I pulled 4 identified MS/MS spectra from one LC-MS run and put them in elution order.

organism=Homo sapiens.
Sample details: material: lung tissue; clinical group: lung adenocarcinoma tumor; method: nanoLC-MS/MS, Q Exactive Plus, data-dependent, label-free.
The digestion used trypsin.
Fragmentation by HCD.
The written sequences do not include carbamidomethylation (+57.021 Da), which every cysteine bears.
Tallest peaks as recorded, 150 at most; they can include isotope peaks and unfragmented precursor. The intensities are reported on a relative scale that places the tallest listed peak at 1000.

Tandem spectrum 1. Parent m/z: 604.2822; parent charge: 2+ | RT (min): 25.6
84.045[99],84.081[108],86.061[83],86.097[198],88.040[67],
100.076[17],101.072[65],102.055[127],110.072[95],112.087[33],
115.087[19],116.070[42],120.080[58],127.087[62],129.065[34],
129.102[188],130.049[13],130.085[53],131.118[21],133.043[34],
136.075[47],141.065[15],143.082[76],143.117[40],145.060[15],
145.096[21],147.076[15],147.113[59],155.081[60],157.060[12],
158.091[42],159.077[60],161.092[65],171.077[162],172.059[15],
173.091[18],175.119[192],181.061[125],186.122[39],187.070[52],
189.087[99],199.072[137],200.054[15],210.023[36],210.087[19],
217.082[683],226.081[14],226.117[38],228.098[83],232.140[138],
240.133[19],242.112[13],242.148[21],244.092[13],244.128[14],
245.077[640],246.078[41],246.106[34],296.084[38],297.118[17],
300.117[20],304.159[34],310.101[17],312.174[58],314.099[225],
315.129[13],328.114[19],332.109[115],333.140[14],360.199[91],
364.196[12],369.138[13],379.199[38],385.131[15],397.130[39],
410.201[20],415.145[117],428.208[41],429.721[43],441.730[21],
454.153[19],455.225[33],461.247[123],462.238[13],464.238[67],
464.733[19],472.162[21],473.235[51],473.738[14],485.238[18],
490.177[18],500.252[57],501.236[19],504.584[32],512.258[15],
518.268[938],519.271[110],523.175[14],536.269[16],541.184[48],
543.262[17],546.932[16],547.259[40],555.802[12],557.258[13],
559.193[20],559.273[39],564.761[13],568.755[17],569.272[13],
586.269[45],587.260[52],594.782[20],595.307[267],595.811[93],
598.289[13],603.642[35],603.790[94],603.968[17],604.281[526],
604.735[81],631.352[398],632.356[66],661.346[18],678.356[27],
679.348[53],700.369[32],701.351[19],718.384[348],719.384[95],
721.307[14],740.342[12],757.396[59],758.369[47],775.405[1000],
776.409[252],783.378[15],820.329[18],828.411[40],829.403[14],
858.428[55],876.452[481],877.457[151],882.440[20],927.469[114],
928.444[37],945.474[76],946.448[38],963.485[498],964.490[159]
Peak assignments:
ion	m/z
y1	175.119
y2	232.140
y3	360.199
y4	461.247
y5	518.268
y6	631.352
y7	718.384
y8	775.405
y9	876.452
y10	963.485
b2	245.077
b3	332.109
b5	490.177
y1-17	158.091
y5-17	501.236
y7-18	700.369
y7-17	701.351
y8-18	757.396
y8-18^2	379.199
y9-18^2	429.721
y10-18	945.474
b3-18	314.099
b4-18	415.145
b5-18	472.162
a1	88.040
a2	217.082
precursor^2	604.281
internal-TG-18	141.065
internal-GS	145.060
internal-TG	159.077
internal-ST-28	161.092
internal-ST-18	171.077
internal-ST	189.087
internal-STGS	333.140
immonium E-18	84.045
immonium L/I	86.097
immonium Q	101.072
immonium E	102.055
immonium R-17	112.087
b2 M+1	246.078
y5 M+1	519.271
y6 M+1	632.356
y7 M+1	719.384
y8 M+1	776.409
y9 M+1	877.457
y10 M+1	964.490
Rank 1: N[Deamidated]ESTGSLGTQGR
Confidence in the match: firm, 99%
Not ruled out: nothing close

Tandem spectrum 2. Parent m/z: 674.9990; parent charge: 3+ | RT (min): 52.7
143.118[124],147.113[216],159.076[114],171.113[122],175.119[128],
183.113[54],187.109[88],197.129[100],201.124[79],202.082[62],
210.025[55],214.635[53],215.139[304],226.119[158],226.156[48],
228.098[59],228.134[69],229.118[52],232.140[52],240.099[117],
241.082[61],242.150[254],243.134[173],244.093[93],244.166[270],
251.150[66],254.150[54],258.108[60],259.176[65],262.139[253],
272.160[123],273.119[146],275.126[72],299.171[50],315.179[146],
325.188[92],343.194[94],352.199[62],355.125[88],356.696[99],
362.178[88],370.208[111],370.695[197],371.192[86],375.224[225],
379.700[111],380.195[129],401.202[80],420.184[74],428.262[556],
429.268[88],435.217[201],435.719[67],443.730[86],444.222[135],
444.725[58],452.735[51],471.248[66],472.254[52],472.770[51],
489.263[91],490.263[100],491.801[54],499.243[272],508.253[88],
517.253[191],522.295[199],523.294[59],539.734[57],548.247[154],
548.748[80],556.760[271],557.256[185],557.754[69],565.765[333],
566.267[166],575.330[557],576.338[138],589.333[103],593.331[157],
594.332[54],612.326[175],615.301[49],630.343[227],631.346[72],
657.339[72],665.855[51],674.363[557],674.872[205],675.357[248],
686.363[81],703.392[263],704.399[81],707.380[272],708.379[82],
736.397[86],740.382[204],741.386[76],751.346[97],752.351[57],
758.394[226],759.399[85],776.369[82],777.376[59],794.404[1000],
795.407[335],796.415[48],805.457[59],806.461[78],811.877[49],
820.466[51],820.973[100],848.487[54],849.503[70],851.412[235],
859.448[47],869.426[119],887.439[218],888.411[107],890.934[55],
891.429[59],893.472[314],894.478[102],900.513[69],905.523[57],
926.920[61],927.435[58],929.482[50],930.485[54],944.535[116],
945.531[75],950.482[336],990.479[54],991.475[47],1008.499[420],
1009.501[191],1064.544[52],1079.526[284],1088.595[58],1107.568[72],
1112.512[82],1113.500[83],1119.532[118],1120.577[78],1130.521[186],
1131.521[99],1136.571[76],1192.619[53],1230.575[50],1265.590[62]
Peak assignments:
ion	m/z
y1	147.113
y2	262.139
y3	375.224
y4	522.295
y5	593.331
y6	707.380
y7	794.404
y8	893.472
y9	1008.499
y11	1265.590
y15^2	890.934
b2	243.134
b3	380.195
b4	517.253
b5	630.343
b6	758.394
b6^2	379.700
b7	887.439
b7^2	444.222
b8^2	508.253
b9	1130.521
b9^2	565.765
b10^2	615.301
y9-18	990.479
y10-17	1119.532
b3-18	362.178
b4-18	499.243
b5-18	612.326
b6-18	740.382
b6-18^2	370.695
b6-17^2	371.192
b7-18	869.426
b7-18^2	435.217
b9-18	1112.512
b9-17	1113.500
b9-18^2	556.760
a2	215.139
a3	352.199
a7	859.448
internal-VS	187.109
internal-LD-28	201.124
internal-SN	202.082
internal-LD	229.118
internal-QE-18	240.099
internal-LQ	242.150
internal-QN[Deamidated]	244.093
internal-LH	251.150
internal-QE	258.108
internal-SNA	273.119
internal-HH	275.126
b7-18^2 M+1	435.719
b7^2 M+1	444.725
y4 M+1	523.294
b9^2 M+1	566.267
y5 M+1	594.332
b5 M+1	631.346
y6 M+1	708.379
b6-18 M+1	741.386
b6 M+1	759.399
y7 M+1	795.407
y7 M+2	796.415
y15^2 M+1	891.429
y8 M+1	894.478
y9-18 M+1	991.475
y9 M+1	1009.501
b9 M+1	1131.521
Rank 1: ELHHLQEQN[Deamidated]VSNAFLDK
Confidence in the match: firm, 98%
Not ruled out: nothing close

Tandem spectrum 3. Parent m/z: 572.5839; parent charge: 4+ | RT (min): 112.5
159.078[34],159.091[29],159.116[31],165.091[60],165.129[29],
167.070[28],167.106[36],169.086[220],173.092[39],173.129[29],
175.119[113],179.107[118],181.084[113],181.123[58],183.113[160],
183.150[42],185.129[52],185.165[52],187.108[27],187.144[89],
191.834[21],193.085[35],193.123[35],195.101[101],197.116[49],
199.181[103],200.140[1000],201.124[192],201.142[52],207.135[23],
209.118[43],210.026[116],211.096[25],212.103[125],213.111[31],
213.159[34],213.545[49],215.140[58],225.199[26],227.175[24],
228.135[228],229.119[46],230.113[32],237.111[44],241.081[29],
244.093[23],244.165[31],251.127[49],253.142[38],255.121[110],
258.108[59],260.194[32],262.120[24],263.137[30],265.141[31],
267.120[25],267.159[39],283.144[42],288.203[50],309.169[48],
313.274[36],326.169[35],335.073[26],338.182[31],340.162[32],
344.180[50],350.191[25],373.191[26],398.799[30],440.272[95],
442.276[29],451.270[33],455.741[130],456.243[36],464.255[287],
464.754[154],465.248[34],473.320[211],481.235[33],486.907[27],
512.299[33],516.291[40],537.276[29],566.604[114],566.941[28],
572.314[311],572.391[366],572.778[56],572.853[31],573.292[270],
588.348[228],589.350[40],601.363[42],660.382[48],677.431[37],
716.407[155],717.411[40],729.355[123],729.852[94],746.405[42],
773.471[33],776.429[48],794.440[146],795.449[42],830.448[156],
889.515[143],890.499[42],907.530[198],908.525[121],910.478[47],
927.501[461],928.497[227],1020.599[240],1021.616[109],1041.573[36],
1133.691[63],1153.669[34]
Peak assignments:
ion	m/z
y1	175.119
y2	288.203
y4	473.320
y5	588.348
y6	716.407
y7	830.448
y8	927.501
y8^2	464.255
y10	1153.669
b2	228.135
y6-17^2	350.191
y8-17	910.478
y8-17^2	455.741
a2	200.140
internal-ITE-18	326.169
internal-IHS	338.182
internal-PNQ	340.162
internal-ITE	344.180
internal-IIHS	451.270
a2 M+1	201.142
y8-17^2 M+1	456.243
y8^2 M+1	464.754
y5 M+1	589.350
y6 M+1	717.411
y8 M+1	928.497
Rank 1: NIITEIIHSILLPNQN[Deamidated]GKLR
Confidence in the match: good, 90%
Not ruled out: nothing close

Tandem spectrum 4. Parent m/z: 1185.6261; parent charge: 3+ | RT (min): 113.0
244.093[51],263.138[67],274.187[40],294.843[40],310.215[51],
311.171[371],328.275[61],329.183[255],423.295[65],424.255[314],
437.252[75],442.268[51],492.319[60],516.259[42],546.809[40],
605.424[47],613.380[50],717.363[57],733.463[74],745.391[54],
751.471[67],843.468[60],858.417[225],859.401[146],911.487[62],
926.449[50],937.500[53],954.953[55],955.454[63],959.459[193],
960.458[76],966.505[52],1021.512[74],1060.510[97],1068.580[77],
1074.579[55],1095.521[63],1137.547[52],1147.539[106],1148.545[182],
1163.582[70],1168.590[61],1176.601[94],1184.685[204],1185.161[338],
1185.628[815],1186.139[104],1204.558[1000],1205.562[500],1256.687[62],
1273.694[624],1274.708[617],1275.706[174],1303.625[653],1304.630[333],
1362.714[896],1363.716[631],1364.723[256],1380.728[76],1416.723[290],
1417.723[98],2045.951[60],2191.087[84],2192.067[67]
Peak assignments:
ion	m/z
y2	274.187
y3	437.252
y7	858.417
y8	959.459
y9	1060.510
y10	1147.539
y11	1204.558
y12	1303.625
y13	1416.723
b3	329.183
b4	442.268
b7	751.471
b3-18	311.171
b4-18	424.255
b7-18	733.463
internal-DQ	244.093
internal-YV	263.138
internal-PLV	310.215
internal-IPLV	423.295
y8 M+1	960.458
y10 M+1	1148.545
y11 M+1	1205.562
y12 M+1	1304.630
y13 M+1	1417.723
Rank 1: IQSIPLVIGQFLEAVDQNTAIVGSTTGSNYYVR picked at isotope +1
Confidence in the match: good, 85%
Not ruled out: another sequence or form - speculative, 15%